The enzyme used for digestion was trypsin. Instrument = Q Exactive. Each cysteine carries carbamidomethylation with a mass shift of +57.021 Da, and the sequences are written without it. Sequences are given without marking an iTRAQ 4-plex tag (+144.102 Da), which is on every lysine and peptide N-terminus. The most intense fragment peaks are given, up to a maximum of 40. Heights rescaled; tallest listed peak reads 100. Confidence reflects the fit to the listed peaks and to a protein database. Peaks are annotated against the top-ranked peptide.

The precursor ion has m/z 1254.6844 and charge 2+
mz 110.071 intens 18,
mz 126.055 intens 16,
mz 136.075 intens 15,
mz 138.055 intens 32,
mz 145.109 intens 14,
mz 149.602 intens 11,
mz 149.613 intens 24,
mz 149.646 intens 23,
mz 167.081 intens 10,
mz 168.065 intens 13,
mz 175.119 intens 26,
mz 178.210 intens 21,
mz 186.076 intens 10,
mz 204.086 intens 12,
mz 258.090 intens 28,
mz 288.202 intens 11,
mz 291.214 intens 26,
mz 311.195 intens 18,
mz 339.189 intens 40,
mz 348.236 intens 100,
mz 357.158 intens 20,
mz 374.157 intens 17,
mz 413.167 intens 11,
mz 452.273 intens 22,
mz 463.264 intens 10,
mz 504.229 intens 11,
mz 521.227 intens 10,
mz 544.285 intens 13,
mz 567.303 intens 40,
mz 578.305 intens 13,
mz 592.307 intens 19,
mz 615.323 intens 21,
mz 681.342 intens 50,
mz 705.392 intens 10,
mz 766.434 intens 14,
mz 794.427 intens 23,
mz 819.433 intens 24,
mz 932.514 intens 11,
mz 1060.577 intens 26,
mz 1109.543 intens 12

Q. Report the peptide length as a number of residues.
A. Residue count: 21.

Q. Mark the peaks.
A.
imm(H) 110.071
whole tag 145.109
y1 291.214
a2 311.195
b2 339.189
y2 348.236
b3 452.273
y3 463.264
b4 567.303
y4 592.307
b5 681.342
y5 705.392
a6 766.434
b6 794.427
y6 819.433
y7 932.514
y9 1060.577
b9 1109.543

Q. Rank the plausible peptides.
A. GHLDNISNNLLIGAINIEN(deam)GK, high, 99%

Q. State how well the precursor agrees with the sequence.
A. We calculate m/z 1254.6866, so the error is -1.8 ppm.

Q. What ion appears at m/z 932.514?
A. At m/z 932.514: y7, corresponding to the last 7 residues (INIENGK), charge 1+.

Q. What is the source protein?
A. Aconitate hydratase, mitochondrial (Aco2, Q99KI0), residues 608 to 628.

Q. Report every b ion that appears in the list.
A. b2, b3, b4, b5, b6 and b9.